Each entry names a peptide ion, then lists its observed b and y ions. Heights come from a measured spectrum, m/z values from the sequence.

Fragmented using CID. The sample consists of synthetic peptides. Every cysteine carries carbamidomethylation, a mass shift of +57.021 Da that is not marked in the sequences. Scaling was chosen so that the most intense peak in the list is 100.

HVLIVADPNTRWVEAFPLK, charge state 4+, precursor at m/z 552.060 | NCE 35
179.128 1 y3 2+
232.155 1 b4 2+
237.135 1 b2
252.663 1 y4 2+
260.197 1 y2
281.689 4 b5 2+
288.181 1 y5 2+
317.208 8 b6 2+
350.219 1 b3
352.703 1 y6 2+
357.250 3 y3
374.721 9 b7 2+
382.554 1 y9 3+
402.237 2 y7 2+
406.231 1 b11 3+
416.236 1 y10 3+
423.248 1 b8 2+
454.251 1 y11 3+
463.303 17 b4
468.258 4 b12 3+
486.602 100 y12 3+
495.276 5 y8 2+
501.281 12 b13 3+
504.318 4 y4
524.944 17 y13 3+
530.793 3 b10 2+
544.295 2 b14 3+
548.623 1 y14 3+
562.371 25 b5
567.974 2 b15 3+
575.355 5 y5
581.646 3 y15 3+
608.844 2 b11 2+
616.997 1 b16 3+
619.340 1 y16 3+
623.851 3 y10 2+
633.408 8 b6
649.348 1 b17 3+
680.872 6 y11 2+
687.042 4 b18 3+
701.883 9 b12 2+
704.398 13 y6
729.399 68 y12 2+
748.435 25 b7
751.417 3 b13 2+
786.912 21 y13 2+
803.466 1 y7
815.939 2 b14 2+
822.431 19 y14 2+
845.488 1 b8
851.457 1 b15 2+
871.965 1 y15 2+
924.991 1 b16 2+
928.507 1 y16 2+
973.518 1 b17 2+
989.545 1 y8
1030.060 1 b18 2+

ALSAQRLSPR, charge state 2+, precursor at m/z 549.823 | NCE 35
175.119 21 y1
185.128 18 b2
272.160 53 b3
272.172 53 y2
314.182 1 b6 2+
314.698 4 y5 2+
343.198 4 b4
359.204 69 y3
378.727 2 y6 2+
414.240 14 b8 2+
414.246 14 y7 2+
457.762 40 y8 2+
462.767 4 b9 2+
471.256 4 b5
472.288 71 y4
514.304 15 y9 2+
627.357 41 b6
628.389 15 y5
740.441 40 b7
756.448 9 y6
827.473 100 b8
827.485 100 y7
914.517 7 y8
924.526 16 b9

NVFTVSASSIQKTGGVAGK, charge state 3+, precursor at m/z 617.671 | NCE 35
204.134 1 y2
214.119 3 b2
216.134 1 y5 2+
275.171 1 y3
295.169 1 y7 2+
359.216 1 y8 2+
361.187 2 b3
374.240 1 y4
423.246 1 y9 2+
431.261 1 y5
462.235 1 b4
479.788 1 y10 2+
488.283 1 y6
523.304 2 y11 2+
561.303 2 b5
566.820 2 y12 2+
589.330 3 y7
602.338 5 y13 2+
631.841 1 b12 2+
645.854 11 y14 2+
648.335 1 b6
682.364 1 b13 2+
695.388 4 y15 2+
710.875 1 b14 2+
717.425 1 y8
719.372 1 b7
739.386 1 b15 2+
745.912 16 y16 2+
788.920 1 b16 2+
806.404 1 b8
819.446 100 y17 2+
824.439 1 b17 2+
845.484 1 y9
852.949 1 b18 2+
868.981 1 y18 2+
893.436 1 b9
958.568 1 y10
1006.520 1 b10
1045.600 1 y11
1132.632 1 y12
1134.579 1 b11
1363.722 1 b13
1389.770 1 y15

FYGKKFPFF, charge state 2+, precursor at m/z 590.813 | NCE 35
166.086 1 y1
311.139 16 b2
313.155 9 y2
343.189 1 y5 2+
368.160 4 b3
386.213 1 b6 2+
407.237 1 y6 2+
410.207 21 y3
434.739 10 b7 2+
435.747 33 y7 2+
496.255 4 b4
508.274 63 b8 2+
517.279 97 y8 2+
557.276 15 y4
624.350 8 b5
685.371 19 y5
771.419 28 b6
813.466 8 y6
868.472 16 b7
870.487 100 y7
1015.540 6 b8
1033.551 5 y8

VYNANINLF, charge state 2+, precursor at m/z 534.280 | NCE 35
166.086 32 y1
263.139 4 b2
279.170 47 y2
377.182 1 b3
393.213 5 y3
506.297 34 y4
562.262 1 b5
620.340 1 y5
675.346 2 b6
691.377 2 y6
789.389 100 b7
805.420 1 y7
902.473 98 b8

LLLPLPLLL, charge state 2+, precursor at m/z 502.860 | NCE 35
227.175 20 b2
245.186 23 y2
340.259 16 b3
358.270 6 y3
437.312 100 b4
455.323 71 y4
550.396 79 b5
568.407 14 y5
647.449 9 b6
665.460 27 y6
760.533 32 b7
778.544 14 y7
873.617 33 b8

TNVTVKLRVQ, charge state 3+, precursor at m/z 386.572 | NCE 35
147.076 11 y1
216.098 21 b2
246.145 3 y2
258.169 2 y4 2+
315.166 5 b3
322.192 8 b6 2+
322.216 8 y5 2+
371.750 25 y6 2+
378.734 2 b7 2+
402.246 3 y3
416.214 2 b4
422.274 40 y7 2+
456.785 3 b8 2+
471.808 100 y8 2+
506.319 12 b9 2+
515.282 12 b5
515.330 12 y4
528.830 46 y9 2+
643.377 1 b6
643.425 1 y5
742.493 1 y6
843.541 1 y7
912.562 1 b8

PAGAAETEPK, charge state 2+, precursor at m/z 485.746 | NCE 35
147.113 4 y1
169.097 11 b2
226.119 12 b3
244.166 21 y2
297.156 13 b4
302.153 7 y5 2+
368.193 11 b5
373.190 11 y7 2+
373.208 11 y3
437.219 22 y9 2+
474.256 100 y4
497.235 7 b6
598.283 23 b7
603.298 33 y5
674.336 14 y6
727.326 19 b8
745.373 11 y7
802.394 41 y8
824.378 5 b9
873.431 18 y9

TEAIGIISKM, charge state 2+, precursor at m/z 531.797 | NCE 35
150.058 1 y1
231.098 46 b2
278.153 10 y2
296.180 1 y5 2+
302.135 48 b3
324.691 1 y6 2+
365.185 33 y3
381.233 1 y7 2+
415.219 34 b4
457.271 12 b9 2+
472.240 10 b5
478.269 46 y4
481.273 3 y9 2+
585.324 69 b6
591.353 12 y5
648.375 100 y6
698.408 26 b7
761.459 32 y7
785.440 16 b8
832.496 89 y8
913.535 46 b9
961.539 1 y9